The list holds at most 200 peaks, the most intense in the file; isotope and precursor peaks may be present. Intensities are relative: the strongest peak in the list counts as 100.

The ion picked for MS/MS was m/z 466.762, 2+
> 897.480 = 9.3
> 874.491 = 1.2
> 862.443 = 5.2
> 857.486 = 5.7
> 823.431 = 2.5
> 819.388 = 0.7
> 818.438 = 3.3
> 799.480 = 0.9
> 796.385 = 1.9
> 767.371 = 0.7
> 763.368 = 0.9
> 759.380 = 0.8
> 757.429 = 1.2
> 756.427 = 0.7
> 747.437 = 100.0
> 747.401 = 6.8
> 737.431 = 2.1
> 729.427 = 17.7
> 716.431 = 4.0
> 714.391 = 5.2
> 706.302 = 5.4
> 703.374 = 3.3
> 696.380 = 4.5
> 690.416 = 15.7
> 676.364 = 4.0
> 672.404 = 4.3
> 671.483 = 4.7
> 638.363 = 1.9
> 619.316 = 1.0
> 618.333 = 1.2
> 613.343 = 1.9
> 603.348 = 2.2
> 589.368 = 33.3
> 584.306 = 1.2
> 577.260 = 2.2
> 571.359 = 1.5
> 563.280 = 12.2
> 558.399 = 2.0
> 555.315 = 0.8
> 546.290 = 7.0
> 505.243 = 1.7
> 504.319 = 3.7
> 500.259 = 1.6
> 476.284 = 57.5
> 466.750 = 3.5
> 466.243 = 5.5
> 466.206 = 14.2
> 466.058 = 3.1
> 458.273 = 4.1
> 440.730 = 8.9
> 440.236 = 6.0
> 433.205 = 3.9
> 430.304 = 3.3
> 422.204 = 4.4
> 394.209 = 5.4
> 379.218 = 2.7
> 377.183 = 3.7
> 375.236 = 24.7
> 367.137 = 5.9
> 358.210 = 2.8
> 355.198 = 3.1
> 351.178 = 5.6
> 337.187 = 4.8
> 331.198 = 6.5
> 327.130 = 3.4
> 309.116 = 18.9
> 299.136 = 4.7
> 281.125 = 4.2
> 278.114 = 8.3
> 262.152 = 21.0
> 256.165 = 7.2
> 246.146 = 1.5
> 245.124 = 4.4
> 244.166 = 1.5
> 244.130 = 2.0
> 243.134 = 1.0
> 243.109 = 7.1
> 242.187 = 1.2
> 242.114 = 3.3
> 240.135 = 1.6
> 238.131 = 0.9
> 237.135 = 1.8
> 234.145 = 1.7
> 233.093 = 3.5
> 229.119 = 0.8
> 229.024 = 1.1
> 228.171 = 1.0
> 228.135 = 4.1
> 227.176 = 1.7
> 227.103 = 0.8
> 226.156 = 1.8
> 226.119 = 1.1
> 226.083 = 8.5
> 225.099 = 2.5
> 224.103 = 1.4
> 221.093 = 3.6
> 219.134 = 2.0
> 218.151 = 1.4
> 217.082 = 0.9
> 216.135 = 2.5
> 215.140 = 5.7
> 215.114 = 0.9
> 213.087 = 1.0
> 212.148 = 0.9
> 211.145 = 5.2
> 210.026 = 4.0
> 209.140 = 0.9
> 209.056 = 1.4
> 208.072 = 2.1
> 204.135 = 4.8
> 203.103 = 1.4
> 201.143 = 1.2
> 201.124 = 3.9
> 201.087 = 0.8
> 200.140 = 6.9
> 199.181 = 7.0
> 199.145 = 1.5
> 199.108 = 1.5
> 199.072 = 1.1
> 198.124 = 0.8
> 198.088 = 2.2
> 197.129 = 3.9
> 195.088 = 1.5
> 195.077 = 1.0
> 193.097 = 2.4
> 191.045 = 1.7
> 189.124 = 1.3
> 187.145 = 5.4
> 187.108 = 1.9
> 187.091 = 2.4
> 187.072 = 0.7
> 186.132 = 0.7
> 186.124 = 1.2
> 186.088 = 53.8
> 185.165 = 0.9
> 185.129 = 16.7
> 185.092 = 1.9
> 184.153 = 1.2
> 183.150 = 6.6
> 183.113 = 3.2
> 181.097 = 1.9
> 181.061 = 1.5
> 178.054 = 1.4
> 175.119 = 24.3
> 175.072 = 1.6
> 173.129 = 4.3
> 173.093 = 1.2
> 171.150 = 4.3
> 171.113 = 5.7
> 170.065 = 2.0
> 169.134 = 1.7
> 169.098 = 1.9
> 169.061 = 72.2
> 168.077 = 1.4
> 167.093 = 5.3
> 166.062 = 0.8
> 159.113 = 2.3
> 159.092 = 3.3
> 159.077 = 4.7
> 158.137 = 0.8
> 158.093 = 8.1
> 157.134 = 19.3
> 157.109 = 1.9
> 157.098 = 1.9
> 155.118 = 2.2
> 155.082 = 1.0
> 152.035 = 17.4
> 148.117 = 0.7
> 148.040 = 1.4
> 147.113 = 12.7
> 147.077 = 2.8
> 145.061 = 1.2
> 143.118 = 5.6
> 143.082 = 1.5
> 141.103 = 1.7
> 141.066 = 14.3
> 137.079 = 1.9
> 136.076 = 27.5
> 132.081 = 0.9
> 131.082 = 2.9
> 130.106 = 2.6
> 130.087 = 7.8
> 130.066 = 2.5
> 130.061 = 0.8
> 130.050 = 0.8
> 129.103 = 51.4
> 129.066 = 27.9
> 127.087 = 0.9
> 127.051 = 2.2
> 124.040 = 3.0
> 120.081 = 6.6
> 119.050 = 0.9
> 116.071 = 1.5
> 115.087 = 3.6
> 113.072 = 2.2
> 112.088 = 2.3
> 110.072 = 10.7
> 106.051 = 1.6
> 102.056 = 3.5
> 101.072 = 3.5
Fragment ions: 175.12 y1, 262.15 y2, 375.24 y3, 476.28 y4, 589.37 y5, 690.42 y6, 747.44 y7, 186.09 b2, 243.11 b3, 157.11 y1-18, 245.12 y2-17, 358.21 y3-17, 458.27 y4-18, 571.36 y5-18, 672.40 y6-18, 729.43 y7-18, 857.49 y8-18, 168.08 b2-18, 169.06 b2-17, 225.10 b3-18, 226.08 b3-17, 327.13 b4-17, 158.09 a2, 215.11 a3, 131.08 internal GT-28, 141.07 internal GT-18, 159.08 internal GT, 173.13 internal LS-28, 183.11 internal LS-18, 187.15 internal TL-28, 197.13 internal TL-18, 201.12 internal LS, 215.14 internal TL, 101.07 immonium Q, 112.09 immonium R-17, 170.07 b2-17 M+1
Suggested sequence: GQGTLTLSR
Estimated confidence: almost certain
Modifications: none
Monoisotopic mass: 931.5087 Da
Intensity explained: 45%
Bond coverage: 7 of 8
From protein: FLYWCH-type zinc finger-containing protein 1 (Flywch1, Q8CI03)
Residues: 345-353
Residues whose order the peaks leave open: G1-Q2

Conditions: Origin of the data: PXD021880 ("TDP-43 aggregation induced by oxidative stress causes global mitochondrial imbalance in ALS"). The sample is from Mus musculus. The peptides result from digestion with trypsin. Measured on Q Exactive HF. Processing: isotope clusters collapsed and converted to charge 1; other peaks left as measured.